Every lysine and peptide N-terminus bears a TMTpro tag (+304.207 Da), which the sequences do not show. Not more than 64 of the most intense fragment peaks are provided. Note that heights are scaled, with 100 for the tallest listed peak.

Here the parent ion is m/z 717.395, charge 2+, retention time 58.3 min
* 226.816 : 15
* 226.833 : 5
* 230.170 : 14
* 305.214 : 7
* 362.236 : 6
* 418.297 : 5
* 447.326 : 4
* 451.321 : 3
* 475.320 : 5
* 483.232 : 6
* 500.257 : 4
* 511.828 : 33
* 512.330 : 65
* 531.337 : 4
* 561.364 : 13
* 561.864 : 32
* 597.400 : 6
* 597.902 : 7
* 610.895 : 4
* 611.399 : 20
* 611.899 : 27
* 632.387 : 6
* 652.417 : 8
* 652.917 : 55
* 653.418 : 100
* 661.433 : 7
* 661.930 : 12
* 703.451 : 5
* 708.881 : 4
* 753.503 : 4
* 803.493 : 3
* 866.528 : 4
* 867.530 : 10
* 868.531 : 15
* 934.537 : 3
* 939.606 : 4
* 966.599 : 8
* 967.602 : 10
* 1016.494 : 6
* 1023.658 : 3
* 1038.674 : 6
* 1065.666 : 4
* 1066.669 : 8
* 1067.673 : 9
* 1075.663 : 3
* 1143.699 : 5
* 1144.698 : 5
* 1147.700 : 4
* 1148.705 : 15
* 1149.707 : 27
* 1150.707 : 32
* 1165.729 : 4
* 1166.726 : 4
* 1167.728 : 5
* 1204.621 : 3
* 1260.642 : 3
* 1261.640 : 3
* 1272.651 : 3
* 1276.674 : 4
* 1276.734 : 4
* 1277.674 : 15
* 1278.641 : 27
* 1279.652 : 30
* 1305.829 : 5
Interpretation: LNGITMPNNR
Assignment confidence: 90%
Theoretical neutral mass: 1432.7781 Da
Explained intensity: 7%
Backbone bonds with an ion: 3 of 9
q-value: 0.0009
Order taken from the database: N2-T5, P7-R10
Labelled peaks:
m/z 305.21: tag ion
m/z 418.30: b1
m/z 483.23: y4-NH3
m/z 500.26: y4
m/z 561.36: a3
m/z 708.88: prec-NH3^2
m/z 803.49: b5
m/z 934.54: b6
m/z 1016.49: y9

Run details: Cleavage enzyme: trypsin. Acquisition instrument: Orbitrap Fusion Lumos.